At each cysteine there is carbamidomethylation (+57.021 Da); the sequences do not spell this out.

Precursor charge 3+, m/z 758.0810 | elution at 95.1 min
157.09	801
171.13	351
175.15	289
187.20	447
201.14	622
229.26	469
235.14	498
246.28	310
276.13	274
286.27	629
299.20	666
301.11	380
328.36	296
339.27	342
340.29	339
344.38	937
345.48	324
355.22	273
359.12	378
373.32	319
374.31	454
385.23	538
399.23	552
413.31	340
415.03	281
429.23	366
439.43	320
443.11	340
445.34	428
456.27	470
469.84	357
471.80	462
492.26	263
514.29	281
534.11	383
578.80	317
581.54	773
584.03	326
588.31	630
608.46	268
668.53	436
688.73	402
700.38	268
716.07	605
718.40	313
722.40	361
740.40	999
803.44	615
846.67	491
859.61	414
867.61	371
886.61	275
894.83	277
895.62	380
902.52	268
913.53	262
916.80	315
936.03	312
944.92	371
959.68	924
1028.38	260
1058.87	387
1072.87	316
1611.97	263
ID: GVEVVAINDLTDNHTLAHLLK
Chance of being right: 0.90
Other candidates: none close
Elemental formula: C100H166N28O32; Precursor error: -0.5 ppm; Bonds covered: 9 of 20; Precursor neutral mass: 2271.221 Da; Stretches of unproven order: G1-V2, N8-D9, L10-L16, A17-H18, L19-K21
Assigned peaks:
157.09	801 = b2
171.13	351 = none
175.15	289 = none
187.20	447 = none
201.14	622 = none
229.26	469 = none
235.14	498 = none
246.28	310 = none
276.13	274 = none
286.27	629 = b3
299.20	666 = none
301.11	380 = none
328.36	296 = none
339.27	342 = none
340.29	339 = none
344.38	937 = none
345.48	324 = none
355.22	273 = y3-H2O
359.12	378 = none
373.32	319 = y3
374.31	454 = none
385.23	538 = b4
399.23	552 = none
413.31	340 = none
415.03	281 = none
429.23	366 = none
439.43	320 = none
443.11	340 = none
445.34	428 = none
456.27	470 = none
469.84	357 = none
471.80	462 = none
492.26	263 = none
514.29	281 = none
534.11	383 = none
578.80	317 = none
581.54	773 = y5 or y10 2+
584.03	326 = none
588.31	630 = none
608.46	268 = none
668.53	436 = b7
688.73	402 = y12 2+
700.38	268 = y19-H2O 3+
716.07	605 = none
718.40	313 = none
722.40	361 = none
740.40	999 = none
803.44	615 = none
846.67	491 = b16 2+
859.61	414 = y15 2+
867.61	371 = none
886.61	275 = none
894.83	277 = y16 2+
895.62	380 = none
902.52	268 = none
913.53	262 = none
916.80	315 = none
936.03	312 = none
944.92	371 = y17 2+
959.68	924 = none
1028.38	260 = none
1058.87	387 = y19 2+
1072.87	316 = none
1611.97	263 = none

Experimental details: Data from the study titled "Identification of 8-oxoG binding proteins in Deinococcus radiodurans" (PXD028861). Organism of origin: Deinococcus radiodurans R1 = ATCC 13939 = DSM 20539. Experimental condition: strain: R1 (ATCC 13939); material: whole-cell lysate; genotype: wild type; treatment: 8-oxoG-modified RNA bait; medium: TGY; time: harvested at OD600 0.8; extract: RNA affinity pull-down eluate. The protease here was trypsin. The technique used to fragment the peptides was HCD. The fragment scans are low resolution (about ±0.5 m/z).